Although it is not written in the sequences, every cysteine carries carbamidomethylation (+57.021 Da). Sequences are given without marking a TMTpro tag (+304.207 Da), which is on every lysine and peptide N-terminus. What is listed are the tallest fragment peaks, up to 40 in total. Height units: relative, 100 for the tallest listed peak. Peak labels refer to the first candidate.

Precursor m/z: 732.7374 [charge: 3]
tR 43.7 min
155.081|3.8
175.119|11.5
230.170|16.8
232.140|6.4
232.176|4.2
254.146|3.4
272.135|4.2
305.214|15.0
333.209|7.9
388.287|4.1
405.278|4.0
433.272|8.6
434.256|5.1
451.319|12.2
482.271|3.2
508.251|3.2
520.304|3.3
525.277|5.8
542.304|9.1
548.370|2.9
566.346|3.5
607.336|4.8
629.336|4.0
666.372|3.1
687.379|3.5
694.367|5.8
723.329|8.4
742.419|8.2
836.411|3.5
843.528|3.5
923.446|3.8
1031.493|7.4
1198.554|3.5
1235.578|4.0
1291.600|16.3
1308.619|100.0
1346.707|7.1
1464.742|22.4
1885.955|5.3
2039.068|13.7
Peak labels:
451.319: y1
566.346: y2
433.272: b1
520.304: b2
607.336: b3
694.367: b4
1198.554: b8
405.278: a1
666.372: a4
305.214: whole tag
Proposed peptide: QSSSPYEDKDK (90%)
Modifications: only the fixed ones | Molecular formula: C77[13C]21H157N17[15N]6O32 | Monoisotopic mass: 2195.1892 Da | Mass error: +0.5 ppm | Explained intensity: 17% | Bonds covered: 7 of 10 | Organism: Mus musculus | Stretches of unproven order: P5-D8

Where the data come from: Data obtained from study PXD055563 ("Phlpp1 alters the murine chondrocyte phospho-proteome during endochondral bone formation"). Sample: Mus musculus. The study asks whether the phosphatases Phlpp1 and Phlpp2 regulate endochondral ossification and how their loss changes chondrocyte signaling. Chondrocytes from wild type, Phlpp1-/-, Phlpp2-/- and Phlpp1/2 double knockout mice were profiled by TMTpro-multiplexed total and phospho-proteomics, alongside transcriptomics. Experimental condition: material: chondrocytes; extract: total protein (unenriched); fraction: 01. Proteins were cut into peptides with trypsin. Mass spectrometer used: Orbitrap Fusion Lumos.